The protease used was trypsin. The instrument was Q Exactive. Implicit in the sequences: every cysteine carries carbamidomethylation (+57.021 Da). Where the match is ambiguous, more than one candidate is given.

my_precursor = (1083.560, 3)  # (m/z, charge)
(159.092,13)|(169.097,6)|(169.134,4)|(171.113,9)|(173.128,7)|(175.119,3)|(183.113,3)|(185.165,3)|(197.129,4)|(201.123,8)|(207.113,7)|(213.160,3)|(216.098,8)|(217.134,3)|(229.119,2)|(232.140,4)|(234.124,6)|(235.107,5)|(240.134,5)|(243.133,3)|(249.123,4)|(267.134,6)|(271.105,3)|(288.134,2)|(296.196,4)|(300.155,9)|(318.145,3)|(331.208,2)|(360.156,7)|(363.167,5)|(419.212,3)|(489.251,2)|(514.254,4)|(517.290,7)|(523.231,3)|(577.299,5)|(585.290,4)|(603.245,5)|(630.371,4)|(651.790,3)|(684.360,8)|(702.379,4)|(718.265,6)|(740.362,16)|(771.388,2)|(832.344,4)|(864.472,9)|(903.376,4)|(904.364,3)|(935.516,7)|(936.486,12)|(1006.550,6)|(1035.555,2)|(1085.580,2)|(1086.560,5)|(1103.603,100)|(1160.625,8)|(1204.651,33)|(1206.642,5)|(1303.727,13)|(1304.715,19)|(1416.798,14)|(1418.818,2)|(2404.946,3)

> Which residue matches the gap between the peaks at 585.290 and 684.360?
A residue mass of 99.068, that of valine (V), matches the observed gap of 99.070.

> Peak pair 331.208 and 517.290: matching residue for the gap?
The peaks are 186.082 apart, matching tryptophan (W) with residue mass 186.079.

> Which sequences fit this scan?
1. AVEVDAVSSNLNSNDAFVLVTPAASFIWVGR (prob. 99%)

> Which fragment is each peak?
159.092 immonium W | 169.097 int. PA | 171.113 b2 | 173.128 int. VT-CO | 175.119 y1 | 183.113 int. VT-H2O | 185.165 int. VL-CO | 201.123 int. VT | 207.113 int. SF-CO | 213.160 int. VL | 229.119 int. VE | 232.140 y2 | 235.107 int. SF | 240.134 int. PAA | 300.155 b3 | 331.208 y3 | 514.254 b5 | 517.290 y4 | 585.290 b6 | 630.371 y5 | 684.360 b7 | 771.388 b8 | 864.472 y7 | 935.516 y8 | 1006.550 y9 | 1085.580 y10-H2O | 1086.560 y10-NH3 | 1103.603 y10 | 1204.651 y11 | 1303.727 y12 | 1416.798 y13

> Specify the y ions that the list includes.
y1, y2, y3, y4, y5, y7, y8, y9, y10, y11, y12 and y13.

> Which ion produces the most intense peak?
m/z 1103.603 corresponds to y10, i.e. the last 10 residues (PAASFIWVGR), charge 1+.

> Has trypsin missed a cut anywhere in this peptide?
No missed sites.